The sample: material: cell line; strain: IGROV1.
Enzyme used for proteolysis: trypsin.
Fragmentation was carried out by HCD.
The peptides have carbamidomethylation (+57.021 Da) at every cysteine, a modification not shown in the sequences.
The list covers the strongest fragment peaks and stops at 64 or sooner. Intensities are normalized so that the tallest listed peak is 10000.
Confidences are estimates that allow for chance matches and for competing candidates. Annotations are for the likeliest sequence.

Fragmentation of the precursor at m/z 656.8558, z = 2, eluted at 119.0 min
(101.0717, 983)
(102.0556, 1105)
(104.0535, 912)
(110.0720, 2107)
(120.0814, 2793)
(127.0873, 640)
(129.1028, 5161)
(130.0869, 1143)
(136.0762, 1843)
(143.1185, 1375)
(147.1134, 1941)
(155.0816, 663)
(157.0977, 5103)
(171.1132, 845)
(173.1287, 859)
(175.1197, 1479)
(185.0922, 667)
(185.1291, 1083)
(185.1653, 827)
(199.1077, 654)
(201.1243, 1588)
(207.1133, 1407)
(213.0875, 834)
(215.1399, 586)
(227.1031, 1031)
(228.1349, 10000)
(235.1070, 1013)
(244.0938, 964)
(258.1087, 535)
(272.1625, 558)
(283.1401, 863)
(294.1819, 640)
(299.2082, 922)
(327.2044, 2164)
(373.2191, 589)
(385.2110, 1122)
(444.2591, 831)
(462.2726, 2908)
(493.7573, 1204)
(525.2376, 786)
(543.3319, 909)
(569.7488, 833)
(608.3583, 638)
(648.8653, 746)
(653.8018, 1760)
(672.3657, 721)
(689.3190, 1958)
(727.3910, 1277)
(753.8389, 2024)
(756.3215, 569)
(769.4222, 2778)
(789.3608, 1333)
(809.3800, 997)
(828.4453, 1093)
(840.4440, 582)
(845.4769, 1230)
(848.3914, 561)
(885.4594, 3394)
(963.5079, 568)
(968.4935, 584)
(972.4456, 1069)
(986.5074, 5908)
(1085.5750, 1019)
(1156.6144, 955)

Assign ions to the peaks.
imm. H = 110.0720, imm. F = 120.0814, a1 = 129.1028, y1-NH3 = 130.0869, AV-CO internal = 143.1185, y1 = 147.1134, b1 = 157.0977, AV internal = 171.1132, VT-CO internal = 173.1287, VT internal = 201.1243, b2 = 228.1349, AVT internal = 272.1625, y2 = 294.1819, a3 = 299.2082, b3 = 327.2044, y4-H2O = 444.2591, y4 = 462.2726, y10++ = 493.7573, y7 = 727.3910, y8 = 828.4453, y9 = 885.4594, y10-H2O = 968.4935, y10 = 986.5074, y11 = 1085.5750, y12 = 1156.6144

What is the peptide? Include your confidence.
[Carbamyl]-IAVTGTGAHPAFK
Reliability: 0.99

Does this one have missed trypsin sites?
The peptide contains none.

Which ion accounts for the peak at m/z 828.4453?
For m/z 828.4453, the assignment is y8: the last 8 residues (TGAHPAFK), charge 1+.